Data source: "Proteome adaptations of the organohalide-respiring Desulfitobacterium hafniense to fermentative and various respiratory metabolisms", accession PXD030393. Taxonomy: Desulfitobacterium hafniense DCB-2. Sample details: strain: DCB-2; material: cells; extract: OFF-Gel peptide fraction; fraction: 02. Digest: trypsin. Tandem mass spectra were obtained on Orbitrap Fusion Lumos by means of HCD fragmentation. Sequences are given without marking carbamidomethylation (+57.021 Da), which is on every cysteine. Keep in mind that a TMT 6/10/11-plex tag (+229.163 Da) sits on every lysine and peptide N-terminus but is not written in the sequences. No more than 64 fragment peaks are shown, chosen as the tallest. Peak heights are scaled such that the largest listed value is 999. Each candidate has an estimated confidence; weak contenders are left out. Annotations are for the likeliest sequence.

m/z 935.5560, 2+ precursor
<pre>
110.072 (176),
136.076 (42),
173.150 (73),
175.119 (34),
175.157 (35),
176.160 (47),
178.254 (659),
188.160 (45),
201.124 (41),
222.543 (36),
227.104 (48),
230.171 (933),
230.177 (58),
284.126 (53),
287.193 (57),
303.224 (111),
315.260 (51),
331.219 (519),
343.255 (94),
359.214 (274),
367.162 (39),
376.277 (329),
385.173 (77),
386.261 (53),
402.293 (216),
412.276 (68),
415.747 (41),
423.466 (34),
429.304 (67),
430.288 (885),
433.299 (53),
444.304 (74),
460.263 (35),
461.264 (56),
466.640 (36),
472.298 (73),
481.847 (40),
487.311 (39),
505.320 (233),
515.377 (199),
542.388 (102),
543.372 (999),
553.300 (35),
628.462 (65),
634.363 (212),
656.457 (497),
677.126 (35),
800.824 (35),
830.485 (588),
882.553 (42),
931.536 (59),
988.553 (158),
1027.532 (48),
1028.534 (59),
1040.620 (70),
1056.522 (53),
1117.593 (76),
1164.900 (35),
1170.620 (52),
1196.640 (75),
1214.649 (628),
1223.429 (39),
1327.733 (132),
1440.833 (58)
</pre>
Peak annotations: 543.37 is b3; 230.17 is whole tag; 430.29 is b2; 1214.65 is y9; 830.49 is y5; 331.22 is b1; 656.46 is b4; 376.28 is y1; 505.32 is y2; 402.29 is a2; 634.36 is y3; 515.38 is a3; 988.55 is y7; 1327.73 is y10; 303.22 is a1; 385.17 is internal-PEGT; 1117.59 is y8; 1196.64 is y9-H2O; 1040.62 is b8; 412.28 is b2-H2O; 628.46 is a4; 931.54 is y6; 1440.83 is y11; 284.13 is internal-PEG; 227.10 is internal-PE; 882.55 is b6; 487.31 is y2-H2O
Rank 1: TVILPEGTPVEEK - 0.99
Mods: only the fixed ones
Explained intensity: 72%
Cleavages seen: 11 of 12
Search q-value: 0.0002
Protein's organism: Desulfitobacterium hafniense
Stretches of unproven order: P9-V10